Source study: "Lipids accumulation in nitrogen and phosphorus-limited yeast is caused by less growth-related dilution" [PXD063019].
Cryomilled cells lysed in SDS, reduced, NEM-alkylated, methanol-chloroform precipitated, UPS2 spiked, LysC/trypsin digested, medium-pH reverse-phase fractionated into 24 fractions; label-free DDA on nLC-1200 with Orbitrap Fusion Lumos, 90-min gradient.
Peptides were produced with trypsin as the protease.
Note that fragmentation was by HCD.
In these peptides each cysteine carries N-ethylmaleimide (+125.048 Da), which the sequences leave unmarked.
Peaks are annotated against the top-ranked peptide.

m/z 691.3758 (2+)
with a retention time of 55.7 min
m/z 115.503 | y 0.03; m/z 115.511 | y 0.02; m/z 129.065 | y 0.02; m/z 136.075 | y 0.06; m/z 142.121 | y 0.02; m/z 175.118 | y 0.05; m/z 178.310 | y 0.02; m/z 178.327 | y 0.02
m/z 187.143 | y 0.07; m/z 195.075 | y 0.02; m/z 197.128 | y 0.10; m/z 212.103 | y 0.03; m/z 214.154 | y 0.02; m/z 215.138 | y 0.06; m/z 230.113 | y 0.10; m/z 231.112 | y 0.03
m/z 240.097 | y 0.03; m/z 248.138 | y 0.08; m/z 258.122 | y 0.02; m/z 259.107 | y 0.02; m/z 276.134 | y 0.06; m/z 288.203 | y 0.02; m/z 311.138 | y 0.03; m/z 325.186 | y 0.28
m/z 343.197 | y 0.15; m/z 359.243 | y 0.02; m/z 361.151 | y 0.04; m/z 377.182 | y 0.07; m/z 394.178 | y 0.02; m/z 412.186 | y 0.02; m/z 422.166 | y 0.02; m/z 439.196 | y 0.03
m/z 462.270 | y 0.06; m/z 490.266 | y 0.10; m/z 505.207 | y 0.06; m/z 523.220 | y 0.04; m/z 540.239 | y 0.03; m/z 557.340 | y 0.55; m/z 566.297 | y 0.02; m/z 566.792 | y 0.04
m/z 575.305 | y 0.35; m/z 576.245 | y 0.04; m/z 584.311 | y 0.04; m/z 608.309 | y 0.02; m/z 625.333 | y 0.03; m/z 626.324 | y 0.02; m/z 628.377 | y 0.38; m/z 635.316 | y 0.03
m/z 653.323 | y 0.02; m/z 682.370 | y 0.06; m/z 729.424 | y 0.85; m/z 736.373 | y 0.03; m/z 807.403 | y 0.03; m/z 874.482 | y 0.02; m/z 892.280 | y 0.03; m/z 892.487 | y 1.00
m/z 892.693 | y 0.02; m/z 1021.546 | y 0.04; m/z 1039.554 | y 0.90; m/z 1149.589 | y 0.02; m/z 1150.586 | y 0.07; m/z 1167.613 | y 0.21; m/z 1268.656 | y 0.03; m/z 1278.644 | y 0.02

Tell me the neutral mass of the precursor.
1380.737 Da, i.e. (m/z − 1.00728) × 2.

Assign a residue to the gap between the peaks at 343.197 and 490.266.
Gap of 147.069 observed, consistent with residue mass 147.068 for phenylalanine (F).

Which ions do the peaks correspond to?
m/z 175.118: y1 +R
m/z 288.203: y2 +I
m/z 359.243: y3 +A
m/z 557.340: y5 +PT
m/z 628.377: y6 +A
m/z 729.424: y7 +T
m/z 892.487: y8 +Y
m/z 1039.554: y9 +F
m/z 1167.613: y10 +Q
m/z 584.311: y10++
m/z 1268.656: y11 +T
m/z 215.138: b2 +LT
m/z 343.197: b3 +Q
m/z 490.266: b4 +F
m/z 653.323: b5 +Y
m/z 874.482: y8-H2O
m/z 1021.546: y9-H2O
m/z 1150.586: y10-NH3
m/z 575.305: y10-H2O++
m/z 626.324: y11-NH3++
m/z 197.128: b2-H2O
m/z 325.186: b3-H2O
m/z 635.316: b5-H2O
m/z 807.403: b7-H2O
m/z 187.143: a2
m/z 462.270: a4
m/z 625.333: a5
m/z 682.370: prec-H2O++
m/z 212.103: int(TQ-H2O)
m/z 230.113: int(TQ)
m/z 248.138: int(QF-CO)
m/z 276.134: int(QF)
m/z 311.138: int(FY)
m/z 377.182: int(TQF)
m/z 394.178: int(FYT-H2O)
m/z 412.186: int(FYT)
m/z 439.196: int(QFY)
m/z 136.075: immonium Y

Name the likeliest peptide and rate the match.
LTQFYTAPTAIR - confident

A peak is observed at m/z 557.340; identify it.
m/z 557.340 is due to y5, that is, the last 5 residues (PTAIR), charge 1+.

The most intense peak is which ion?
m/z 892.487 is assigned as y8, that is, the last 8 residues (YTAPTAIR), charge 1+.

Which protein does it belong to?
Acetyl-coenzyme A synthetase (RHTO0S_10e07404g, A0A061BE82, Rhodotorula toruloides), residues 357 to 368; number of other genes with the same peptide: 3.

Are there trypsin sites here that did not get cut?
No missed sites.